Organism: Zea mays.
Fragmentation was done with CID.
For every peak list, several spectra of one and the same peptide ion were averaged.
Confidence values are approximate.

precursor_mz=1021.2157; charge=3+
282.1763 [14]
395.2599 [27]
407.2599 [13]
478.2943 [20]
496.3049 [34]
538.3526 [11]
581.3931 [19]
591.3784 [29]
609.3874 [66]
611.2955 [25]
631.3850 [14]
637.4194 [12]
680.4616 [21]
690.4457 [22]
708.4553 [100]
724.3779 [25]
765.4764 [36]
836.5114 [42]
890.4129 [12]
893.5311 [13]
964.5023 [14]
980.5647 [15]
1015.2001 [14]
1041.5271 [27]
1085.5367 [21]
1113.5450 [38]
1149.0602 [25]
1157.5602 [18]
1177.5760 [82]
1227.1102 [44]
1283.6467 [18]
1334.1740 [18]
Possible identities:
1. APLLTLVGAGSPEQSYSVLC[+57.0215]HLHLLVMR: 0.90
Elemental formula: C137H225N37O38S2 | Calculated monoisotopic mass: 3060.6253 Da | Matched intensity: 85% | Order not fixed by the main ion series: A1-L3, P12-H23, L24-R28
Interpreted peaks: b3+ 282.1763; b4+ 395.2599; b5-H2O+ 478.2943; b5+ 496.3049; internal-PLLTL 538.3526; a6+ 581.3931; b6-H2O+ 591.3784; b6+ 609.3874; y5+ 631.3850; internal-PLLTLV 637.4194; a7+ 680.4616; b7-H2O+ 690.4457; b7+ 708.4553; b8+ 765.4764; b9+ 836.5114; b10+ 893.5311; b11+ 980.5647; prec-H2O+++ 1015.2001; y17++ 1041.5271; y19++ 1113.5450; y20++ 1149.0602; y21++ 1177.5760; y22++ 1227.1102; y23++ 1283.6467; y24++ 1334.1740